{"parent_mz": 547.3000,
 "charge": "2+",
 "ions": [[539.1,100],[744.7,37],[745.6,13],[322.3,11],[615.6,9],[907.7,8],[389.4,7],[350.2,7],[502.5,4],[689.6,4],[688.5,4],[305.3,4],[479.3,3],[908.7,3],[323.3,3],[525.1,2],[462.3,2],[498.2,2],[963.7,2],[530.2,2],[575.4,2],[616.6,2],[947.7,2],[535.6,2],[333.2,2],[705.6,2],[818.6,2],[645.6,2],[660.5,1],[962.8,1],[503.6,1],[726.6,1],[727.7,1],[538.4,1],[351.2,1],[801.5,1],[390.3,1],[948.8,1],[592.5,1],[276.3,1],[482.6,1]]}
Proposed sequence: WYELILEK (prob. 0.99)
Calculated mass: 1092.5855 Da
Cleavages seen: 7 of 7
Measured neutral mass: 1092.585 Da
Fragment ions: {"y2": 276.3, "y3": 389.4, "y4": 502.5, "y5": 615.6, "y6": 744.7, "y7": 907.7, "b2": 350.2, "b3": 479.3, "b6": 818.6, "b7": 947.7, "b3-NH3": 462.3, "b5-NH3": 688.5, "a2": 322.3, "b2 isotope": 351.2, "y3 isotope": 390.3, "y4 isotope": 503.6, "y5 isotope": 616.6, "y6 isotope": 745.6, "y7 isotope": 908.7, "b7 isotope": 948.8}

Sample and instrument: The sample was taken from Selaginella moellendorffii. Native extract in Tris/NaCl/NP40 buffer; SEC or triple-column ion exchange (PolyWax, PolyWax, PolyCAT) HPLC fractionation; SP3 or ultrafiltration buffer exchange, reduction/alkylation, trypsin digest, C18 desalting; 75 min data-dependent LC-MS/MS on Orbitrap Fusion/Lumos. Peptides were produced with trypsin as the protease. Mass spectrometer: Orbitrap Fusion Lumos. MS2 resolution: low (0.5 m/z tolerance).